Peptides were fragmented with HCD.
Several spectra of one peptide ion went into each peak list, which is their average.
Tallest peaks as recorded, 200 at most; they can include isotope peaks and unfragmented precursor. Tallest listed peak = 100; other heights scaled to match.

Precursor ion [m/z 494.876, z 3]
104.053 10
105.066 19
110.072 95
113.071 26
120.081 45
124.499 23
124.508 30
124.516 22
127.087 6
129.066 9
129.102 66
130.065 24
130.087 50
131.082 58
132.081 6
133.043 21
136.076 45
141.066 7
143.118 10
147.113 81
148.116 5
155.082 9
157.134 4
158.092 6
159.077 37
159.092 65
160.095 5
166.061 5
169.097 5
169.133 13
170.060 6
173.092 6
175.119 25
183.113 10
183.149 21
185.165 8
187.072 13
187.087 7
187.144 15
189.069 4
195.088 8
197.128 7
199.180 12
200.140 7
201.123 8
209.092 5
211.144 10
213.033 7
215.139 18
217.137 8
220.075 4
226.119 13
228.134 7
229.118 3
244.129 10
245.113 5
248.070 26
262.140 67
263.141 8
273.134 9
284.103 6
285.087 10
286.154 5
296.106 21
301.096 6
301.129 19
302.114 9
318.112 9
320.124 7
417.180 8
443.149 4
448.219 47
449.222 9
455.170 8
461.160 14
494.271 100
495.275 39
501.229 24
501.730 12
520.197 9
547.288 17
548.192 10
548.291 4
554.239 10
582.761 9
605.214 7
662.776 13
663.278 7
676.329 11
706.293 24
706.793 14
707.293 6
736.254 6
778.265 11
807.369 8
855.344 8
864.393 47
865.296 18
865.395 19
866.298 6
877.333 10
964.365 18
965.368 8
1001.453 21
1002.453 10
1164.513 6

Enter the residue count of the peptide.
It contains 12 residues.

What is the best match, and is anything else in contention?
1) ASC(cam)YHGMEVWDK	99%

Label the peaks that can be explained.
imm M at 104.053, imm H at 110.072, y1-H2O at 129.102, y1-NH3 at 130.087, a2 at 131.082, imm C(cam) at 133.043, imm Y at 136.076, b2-H2O at 141.066, y1 at 147.113, y1 iso1 at 148.116, b2 at 159.077, imm W at 159.092, imm W iso1 at 160.095, internal GM at 189.069, internal HG at 195.088, internal EV-CO at 201.123, internal SC(cam)-CO at 220.075, internal EV at 229.118, y2-H2O at 244.129, y2-NH3 at 245.113, internal SC(cam) at 248.070, y2 at 262.140, y2 iso1 at 263.141, internal YH-CO at 273.134, internal VW at 286.154, b3-H2O at 301.096, internal YH at 301.129, internal WD at 302.114, internal GME at 318.112, internal GMEV at 417.180, y3 at 448.219, y3 iso1 at 449.222, internal HGME at 455.170, internal C(cam)YH at 461.160, y8^2+ at 501.229, y8^2+ iso1 at 501.730, y4 at 547.288, internal SC(cam)YH at 548.192, y4 iso1 at 548.291, y9^2+ at 582.761, y10^2+ at 662.776, y10^2+ iso1 at 663.278, y5 at 676.329, y11^2+ at 706.293, y11^2+ iso1 at 706.793, y11^2+ iso2 at 707.293, y6 at 807.369, y7 at 864.393, y7 iso1 at 865.395, y8 at 1001.453, y8 iso1 at 1002.453, y9 at 1164.513

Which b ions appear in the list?
b2.